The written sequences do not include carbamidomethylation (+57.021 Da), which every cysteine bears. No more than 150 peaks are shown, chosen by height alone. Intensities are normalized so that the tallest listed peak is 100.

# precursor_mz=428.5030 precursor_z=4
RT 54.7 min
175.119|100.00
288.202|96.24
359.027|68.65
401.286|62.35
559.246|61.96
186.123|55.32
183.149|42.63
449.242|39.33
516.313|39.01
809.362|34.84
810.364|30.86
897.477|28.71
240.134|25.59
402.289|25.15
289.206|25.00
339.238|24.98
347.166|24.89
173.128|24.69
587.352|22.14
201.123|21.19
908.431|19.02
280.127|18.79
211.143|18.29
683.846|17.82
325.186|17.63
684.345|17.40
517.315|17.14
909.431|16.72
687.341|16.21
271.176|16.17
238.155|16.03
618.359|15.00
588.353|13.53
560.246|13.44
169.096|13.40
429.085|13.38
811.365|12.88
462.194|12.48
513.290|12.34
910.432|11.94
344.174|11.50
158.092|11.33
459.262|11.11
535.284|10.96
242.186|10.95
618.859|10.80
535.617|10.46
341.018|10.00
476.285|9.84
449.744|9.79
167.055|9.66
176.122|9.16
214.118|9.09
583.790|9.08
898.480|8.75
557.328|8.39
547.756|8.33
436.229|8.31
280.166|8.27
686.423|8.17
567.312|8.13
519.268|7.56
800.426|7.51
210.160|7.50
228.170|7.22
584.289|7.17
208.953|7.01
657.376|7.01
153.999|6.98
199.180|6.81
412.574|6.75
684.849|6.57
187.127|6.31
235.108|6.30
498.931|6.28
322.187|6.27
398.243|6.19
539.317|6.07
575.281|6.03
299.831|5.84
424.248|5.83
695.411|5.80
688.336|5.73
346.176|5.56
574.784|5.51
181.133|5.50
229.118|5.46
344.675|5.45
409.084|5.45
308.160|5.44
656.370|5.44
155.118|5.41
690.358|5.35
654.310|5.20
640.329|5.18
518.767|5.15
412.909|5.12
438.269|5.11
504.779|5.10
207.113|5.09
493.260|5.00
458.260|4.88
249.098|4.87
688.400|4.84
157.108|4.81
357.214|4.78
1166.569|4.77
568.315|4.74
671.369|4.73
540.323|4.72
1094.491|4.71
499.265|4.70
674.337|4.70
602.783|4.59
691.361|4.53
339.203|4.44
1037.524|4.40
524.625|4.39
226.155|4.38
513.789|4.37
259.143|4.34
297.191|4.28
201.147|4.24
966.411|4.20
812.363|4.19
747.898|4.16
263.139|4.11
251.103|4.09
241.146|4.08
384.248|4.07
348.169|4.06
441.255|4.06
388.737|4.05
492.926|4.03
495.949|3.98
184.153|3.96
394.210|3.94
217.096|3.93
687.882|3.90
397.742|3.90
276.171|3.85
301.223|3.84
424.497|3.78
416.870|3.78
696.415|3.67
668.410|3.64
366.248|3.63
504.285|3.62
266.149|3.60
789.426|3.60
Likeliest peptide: KFSLPLKPIKPDGDR, 99%
Molecular formula: C79H131N21O21; Monoisotopic mass: 1709.9828 Da; Cleavages seen: 10 of 14; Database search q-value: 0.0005; Precursor neutral mass: 1709.983 Da; Order not shown by the fragments: K1-F2, S3-L4, P5-L6, G13-D14
Annotation: y1 = 175.119, y5 = 559.246, y8²⁺ = 449.242, y8 = 897.477, int PLK = 339.238, y3 = 347.166, y5²⁺ = 280.127, y6 = 687.341, y11²⁺ = 618.359, y5 iso1 = 560.246, y4 = 462.194, y9²⁺ = 513.290, y6²⁺ = 344.174, y1-NH3 = 158.092, b4-NH3 = 459.262, y11²⁺ iso1 = 618.859, b4 = 476.285, y8²⁺ iso1 = 449.744, y1 iso1 = 176.122, y8 iso1 = 898.480, b6 = 686.423, y7 = 800.426, y11³⁺ = 412.574, y8³⁺ = 299.831, parent-NH3⁴⁺ = 424.248, b3-NH3 = 346.176, y6²⁺ iso1 = 344.675, y11³⁺ iso1 = 412.909, y9-NH3²⁺ = 504.779, y1-H2O = 157.108, y9²⁺ iso1 = 513.789, b2-NH3 = 259.143, y3 iso1 = 348.169, b2 = 276.171, parent-NH3⁴⁺ iso1 = 424.497, b6-H2O = 668.410, y9-H2O²⁺ = 504.285

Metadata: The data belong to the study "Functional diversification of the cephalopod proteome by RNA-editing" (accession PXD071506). Species listed for the study: Homo sapiens and Doryteuthis pealeii. The protease used was trypsin. Peptides were fragmented with HCD and the spectra were recorded on Orbitrap Exploris 480.